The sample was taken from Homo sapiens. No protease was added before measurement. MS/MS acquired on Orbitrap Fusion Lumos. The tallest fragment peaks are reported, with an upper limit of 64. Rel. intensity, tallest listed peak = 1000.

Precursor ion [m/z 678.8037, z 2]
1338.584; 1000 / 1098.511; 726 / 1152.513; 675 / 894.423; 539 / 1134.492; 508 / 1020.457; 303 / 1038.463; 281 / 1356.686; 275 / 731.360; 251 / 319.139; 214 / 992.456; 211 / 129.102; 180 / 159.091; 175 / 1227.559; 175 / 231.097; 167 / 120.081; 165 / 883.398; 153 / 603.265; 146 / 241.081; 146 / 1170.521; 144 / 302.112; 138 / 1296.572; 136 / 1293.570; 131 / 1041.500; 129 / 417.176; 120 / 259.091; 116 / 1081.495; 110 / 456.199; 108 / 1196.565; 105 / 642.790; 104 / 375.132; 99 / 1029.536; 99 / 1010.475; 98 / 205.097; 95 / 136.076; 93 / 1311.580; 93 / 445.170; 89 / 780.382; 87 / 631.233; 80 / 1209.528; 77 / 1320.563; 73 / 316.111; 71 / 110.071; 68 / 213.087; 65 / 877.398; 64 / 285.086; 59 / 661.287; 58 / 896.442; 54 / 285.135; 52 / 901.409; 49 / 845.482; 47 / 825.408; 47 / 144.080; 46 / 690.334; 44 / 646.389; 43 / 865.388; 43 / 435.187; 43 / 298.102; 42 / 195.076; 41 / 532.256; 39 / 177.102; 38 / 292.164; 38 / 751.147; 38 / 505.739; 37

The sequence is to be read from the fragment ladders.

The precursor at m/z 678.8037 with charge 2+ has a neutral mass of 1355.593 Da.

From the C-terminus, the y series, with water plus one proton (19.018) as its origin:
y1 205.097: +186.079 = W
y2 319.139: +114.042 = N
y3 456.199: +137.060 = H
y4 603.265: +147.066 = F
y5 731.360: +128.095 = K
y6 894.423: +163.063 = Y
y7 1041.500: +147.077 = F
y8 1098.511: +57.011 = G
y9 1227.559: +129.048 = E
Intact peptide (MH+) less the final y ion: 129.04 = E

b ions: N-terminus first, starting mass one proton (1.007):
b2 259.091: +258.084 = a mass that would fit E + E
b3 316.111: +57.020 = G
b ion 901.409: +585.298 = an open gap
b ion 1038.463: +137.054 = H
b ion 1152.513: +114.050 = N
The last b ion falls 186.08 short of MH+ minus water, which corresponds to W

The spectrum is assigned to EEGFYKFHNW, calculated mass 1355.593 Da.

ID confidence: near certain, 99%
Fragment assignments:
205.097	y1
319.139	y2
456.199	y3
603.265	y4
731.360	y5
894.423	y6
1041.500	y7
1098.511	y8
1227.559	y9
259.091	b2
316.111	b3
901.409	b7
1038.463	b8
1152.513	b9
302.112	y2-NH3
877.398	y6-NH3
1081.495	y8-NH3
241.081	b2-H2O
298.102	b3-H2O
445.170	b4-H2O
883.398	b7-H2O
1020.457	b8-H2O
1134.492	b9-H2O
231.097	a2
1010.475	a8
285.135	int(FH)
292.164	int(YK)
110.071	Imm-H
120.081	Imm-F
136.076	Imm-Y
159.091	Imm-W